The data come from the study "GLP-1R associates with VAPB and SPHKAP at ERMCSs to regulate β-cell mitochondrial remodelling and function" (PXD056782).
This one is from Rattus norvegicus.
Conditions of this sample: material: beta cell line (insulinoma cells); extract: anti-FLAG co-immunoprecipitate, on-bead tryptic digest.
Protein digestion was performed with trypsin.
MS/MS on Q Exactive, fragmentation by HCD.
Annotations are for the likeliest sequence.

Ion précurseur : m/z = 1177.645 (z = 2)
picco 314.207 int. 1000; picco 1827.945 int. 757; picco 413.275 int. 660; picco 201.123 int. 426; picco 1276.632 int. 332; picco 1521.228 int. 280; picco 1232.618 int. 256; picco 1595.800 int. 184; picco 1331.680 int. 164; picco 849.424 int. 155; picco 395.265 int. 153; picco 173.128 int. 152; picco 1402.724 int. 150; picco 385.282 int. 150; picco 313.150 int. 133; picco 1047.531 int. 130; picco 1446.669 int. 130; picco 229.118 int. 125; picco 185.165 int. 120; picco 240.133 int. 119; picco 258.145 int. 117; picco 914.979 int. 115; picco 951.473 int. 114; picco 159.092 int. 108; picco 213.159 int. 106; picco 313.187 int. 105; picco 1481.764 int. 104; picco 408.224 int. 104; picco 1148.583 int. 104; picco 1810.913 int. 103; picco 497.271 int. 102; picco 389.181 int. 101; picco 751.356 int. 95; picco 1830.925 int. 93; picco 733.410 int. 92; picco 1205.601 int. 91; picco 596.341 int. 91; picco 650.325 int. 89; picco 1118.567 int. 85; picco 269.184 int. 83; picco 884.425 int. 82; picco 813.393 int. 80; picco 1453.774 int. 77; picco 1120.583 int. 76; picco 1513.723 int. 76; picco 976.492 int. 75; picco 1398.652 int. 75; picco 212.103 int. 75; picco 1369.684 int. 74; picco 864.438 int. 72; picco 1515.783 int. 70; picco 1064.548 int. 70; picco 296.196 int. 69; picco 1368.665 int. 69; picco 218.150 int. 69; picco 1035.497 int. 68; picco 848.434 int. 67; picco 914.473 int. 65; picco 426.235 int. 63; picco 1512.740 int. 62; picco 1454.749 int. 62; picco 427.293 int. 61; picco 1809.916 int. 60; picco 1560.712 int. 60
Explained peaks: 218.150 y2; 733.410 y7; 848.434 y8; 976.492 y9; 1047.531 y10; 1118.567 y11; 1232.618 y12; 1331.680 y13; 1402.724 y14; 1827.945 y18; 914.473 y18^2; 201.123 b2; 314.207 b3; 413.275 b4; 1810.913 y18-NH3; 296.196 b3-H2O; 395.265 b4-H2O; 173.128 a2; 385.282 a4; 185.165 internal LV-CO; 212.103 internal PN; 213.159 internal LV; 229.118 internal DL; 313.150 internal PNT; 426.235 internal IPNT; 497.271 internal PNTLA; 596.341 internal PNTLAV; 914.979 y18^2 iso1
Putative IDs:
#1 SLLVIPNTLAVNAAQDSTDLVAK at M+1 [0.45]
Neutral mass: 2353.275 Da (M+1 peak)